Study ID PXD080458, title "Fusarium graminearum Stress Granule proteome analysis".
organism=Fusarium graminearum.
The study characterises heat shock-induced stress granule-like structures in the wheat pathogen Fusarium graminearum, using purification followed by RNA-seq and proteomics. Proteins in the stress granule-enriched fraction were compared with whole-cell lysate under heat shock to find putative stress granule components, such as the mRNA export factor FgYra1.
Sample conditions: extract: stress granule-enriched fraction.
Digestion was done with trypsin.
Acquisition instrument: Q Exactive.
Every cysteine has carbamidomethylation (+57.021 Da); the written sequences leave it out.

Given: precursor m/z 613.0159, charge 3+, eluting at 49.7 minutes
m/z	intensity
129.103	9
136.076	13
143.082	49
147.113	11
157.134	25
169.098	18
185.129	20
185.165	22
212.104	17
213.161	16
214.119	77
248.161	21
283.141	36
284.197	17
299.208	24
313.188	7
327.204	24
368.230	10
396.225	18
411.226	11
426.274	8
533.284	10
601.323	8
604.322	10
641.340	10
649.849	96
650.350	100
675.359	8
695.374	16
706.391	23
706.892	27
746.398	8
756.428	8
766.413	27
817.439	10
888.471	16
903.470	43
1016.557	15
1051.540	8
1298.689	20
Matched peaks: 147.113 y1, 248.161 y2, 411.226 y3, 695.374 y7, 766.413 y8, 903.470 y9, 1016.557 y10, 601.323 y12^2, 1298.689 y13, 649.849 y13^2, 706.391 y14^2, 143.082 b2, 214.119 b3, 327.204 b4, 426.274 b5, 129.103 y1-18, 641.340 y13-17^2, 299.208 a4, 157.134 internal AI-28, 185.129 internal AI, 185.165 internal IV-28, 212.104 internal PN, 213.161 internal IV, 283.141 internal PNA, 284.197 internal AIV, 396.225 internal LPNA, 533.284 internal PNALH, 604.322 internal PNALHA, 136.076 imm Y, 650.350 y13^2 13C, 706.892 y14^2 13C
Interpretation: AAAIVLPNALHAAAAAYTK (very strong)
Mods: none
Precursor mass error: +0.1 ppm
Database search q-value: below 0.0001
Order not shown by the fragments: N8-A9